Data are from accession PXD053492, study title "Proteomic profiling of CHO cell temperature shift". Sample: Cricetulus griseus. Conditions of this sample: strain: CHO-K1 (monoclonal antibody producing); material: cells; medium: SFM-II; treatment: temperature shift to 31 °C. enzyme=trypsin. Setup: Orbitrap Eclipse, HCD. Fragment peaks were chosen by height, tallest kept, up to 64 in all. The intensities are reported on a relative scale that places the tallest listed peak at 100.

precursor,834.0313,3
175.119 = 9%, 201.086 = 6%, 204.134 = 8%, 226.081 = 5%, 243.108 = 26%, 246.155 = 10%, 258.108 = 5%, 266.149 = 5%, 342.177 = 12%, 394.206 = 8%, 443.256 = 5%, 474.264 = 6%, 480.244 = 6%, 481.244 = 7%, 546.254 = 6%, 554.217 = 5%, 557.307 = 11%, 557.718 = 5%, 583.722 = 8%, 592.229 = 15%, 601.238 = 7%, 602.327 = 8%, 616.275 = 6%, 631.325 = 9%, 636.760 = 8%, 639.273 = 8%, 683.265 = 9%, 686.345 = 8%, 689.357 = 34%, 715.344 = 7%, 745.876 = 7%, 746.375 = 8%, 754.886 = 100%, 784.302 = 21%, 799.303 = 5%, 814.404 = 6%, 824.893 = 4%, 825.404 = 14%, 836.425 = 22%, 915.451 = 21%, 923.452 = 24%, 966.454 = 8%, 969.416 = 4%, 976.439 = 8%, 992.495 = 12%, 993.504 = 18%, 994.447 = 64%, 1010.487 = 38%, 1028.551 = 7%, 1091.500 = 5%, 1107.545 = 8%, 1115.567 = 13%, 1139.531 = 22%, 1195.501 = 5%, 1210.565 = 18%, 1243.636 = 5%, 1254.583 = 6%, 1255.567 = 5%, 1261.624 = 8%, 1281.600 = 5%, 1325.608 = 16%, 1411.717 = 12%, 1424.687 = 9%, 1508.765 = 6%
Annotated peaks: 175.119 is y1 +R, 246.155 is y2 +A, 474.264 is y4 +EV, 602.327 is y5 +Q, 689.357 is y6 +S, 836.425 is y7 +F, 923.452 is y8 +S, 1010.487 is y9 +S, 1139.531 is y10 +E, 1210.565 is y11 +A, 1281.600 is y12 +A, 258.108 is b3 +AAD, 683.265 is b7-H2O
Best match: AADSQNNGEGSTSAAESSFSQEVAR 99%
Mods: none | Error: -1.0 ppm | Explained intensity: 26% | Stretches of unproven order: A1-D3, S4-S13, E22-V23
Likely co-fragmented peptide: TEGHEETPLPPAQSLTQEGGPAAGK (3+, m/z 834.74): 204.134 is y2, 554.217 is b5, 557.307 is y7, 686.345 is y8, 814.404 is y9, 915.451 is y10, 994.447 is b9, 1091.500 is b10, 1115.567 is y12, 1411.717 is y15, 1508.765 is y16